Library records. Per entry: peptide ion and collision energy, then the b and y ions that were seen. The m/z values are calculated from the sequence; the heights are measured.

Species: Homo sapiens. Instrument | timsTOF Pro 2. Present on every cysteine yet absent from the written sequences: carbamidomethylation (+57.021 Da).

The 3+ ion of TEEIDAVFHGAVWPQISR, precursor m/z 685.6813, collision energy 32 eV
360.140 = 0.593 b3
375.235 = 0.461 y3
503.294 = 0.856 y4
575.809 = 0.712 y10++
588.251 = 0.479 b5
600.346 = 0.910 y5
649.344 = 0.611 y11++
659.288 = 0.527 b6
698.878 = 0.833 y12++
786.426 = 0.389 y6
791.910 = 0.677 y14++
848.452 = 1.000 y15++
885.494 = 0.299 y7
912.973 = 0.701 y16++
956.531 = 0.359 y8
977.495 = 0.371 y17++
1013.553 = 0.539 y9
1099.505 = 0.509 b10
1150.612 = 0.311 y10
1170.543 = 0.641 b11
1269.611 = 0.479 b12

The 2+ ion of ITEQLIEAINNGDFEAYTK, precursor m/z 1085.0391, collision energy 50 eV
411.224 = 0.493 y3
472.240 = 0.316 b4
482.261 = 0.671 y4
585.324 = 0.401 b5
611.304 = 0.401 y5
698.408 = 0.803 b6
758.372 = 0.467 y6
827.451 = 1.000 b7
873.399 = 0.592 y7
898.488 = 0.566 b8
930.420 = 0.276 y8
1044.463 = 0.585 y9
1158.506 = 0.276 y10
1239.658 = 0.263 b11
1271.590 = 0.612 y11
1342.627 = 0.316 y12
1471.670 = 0.803 y13

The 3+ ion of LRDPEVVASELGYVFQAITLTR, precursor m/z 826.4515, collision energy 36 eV
276.167 = 0.292 y2
355.695 = 0.236 b6++
389.251 = 0.429 y3
401.743 = 0.731 y7++
405.229 = 0.467 b7++
440.748 = 1.000 b8++
475.277 = 0.415 y8++
484.264 = 0.481 b9++
490.298 = 0.651 y4
548.785 = 0.533 b10++
603.382 = 0.297 y5
605.327 = 0.618 b11++
606.343 = 0.608 y10++
633.838 = 0.995 b12++
674.420 = 0.354 y6
710.383 = 0.392 b6
715.370 = 0.448 b13++
764.904 = 0.533 b14++
802.478 = 0.325 y7
809.452 = 0.453 b7
838.438 = 0.562 b15++
880.489 = 0.349 b8
937.986 = 0.688 b17++
949.547 = 0.528 y8
967.521 = 0.255 b9
1048.615 = 0.358 y9
1096.563 = 0.274 b10
1209.647 = 0.292 b11
1211.678 = 0.156 y10
1266.669 = 0.363 b12
1268.700 = 0.698 y11
1429.732 = 0.212 b13

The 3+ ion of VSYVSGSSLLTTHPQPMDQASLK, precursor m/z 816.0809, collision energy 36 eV
347.229 = 0.305 y3
350.171 = 0.757 b3
449.239 = 0.305 b4
536.271 = 0.931 b5
546.325 = 0.502 y5
593.293 = 0.154 b6
727.359 = 0.417 y13++
767.357 = 0.301 b8
779.399 = 0.208 b15++
883.959 = 0.448 y16++
889.445 = 0.301 y8
927.475 = 0.386 y17++
955.986 = 0.980 y18++
999.502 = 1.000 y19++
1017.503 = 0.151 y9
1049.036 = 0.487 y20++
1130.568 = 0.347 y21++
1174.084 = 0.487 y22++
1251.615 = 0.371 y11
1352.663 = 0.147 y12
1453.710 = 0.332 y13

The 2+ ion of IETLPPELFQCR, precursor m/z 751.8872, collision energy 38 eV
344.182 = 0.592 b3
723.361 = 0.576 y5
852.403 = 0.179 y6
949.456 = 0.462 y7
1046.509 = 1.000 y8
1159.593 = 0.190 y9
1260.641 = 0.158 y10

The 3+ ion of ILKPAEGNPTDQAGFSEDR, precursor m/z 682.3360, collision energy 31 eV
355.270 = 0.508 b3
460.764 = 0.381 b9++
506.221 = 0.271 y4
611.770 = 0.422 y11++
632.830 = 0.574 b12++
653.289 = 0.361 y5
668.349 = 0.426 b13++
709.424 = 0.303 b7
710.310 = 1.000 y6
781.348 = 0.328 y7
823.467 = 0.397 b8
845.869 = 0.619 y16++
909.406 = 0.721 y8
909.916 = 0.565 y17++
1021.568 = 0.209 b10
1024.433 = 0.262 y9
1125.481 = 0.242 y10
1136.595 = 0.221 b11
1222.533 = 0.148 y11

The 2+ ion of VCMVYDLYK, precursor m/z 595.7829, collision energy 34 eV
260.106 = 0.185 b2
310.176 = 0.285 y2
391.147 = 0.251 b3
423.260 = 0.197 y3
538.287 = 0.205 y4
701.350 = 0.500 y5
800.419 = 1.000 y6
931.459 = 0.246 y7
1091.490 = 0.254 y8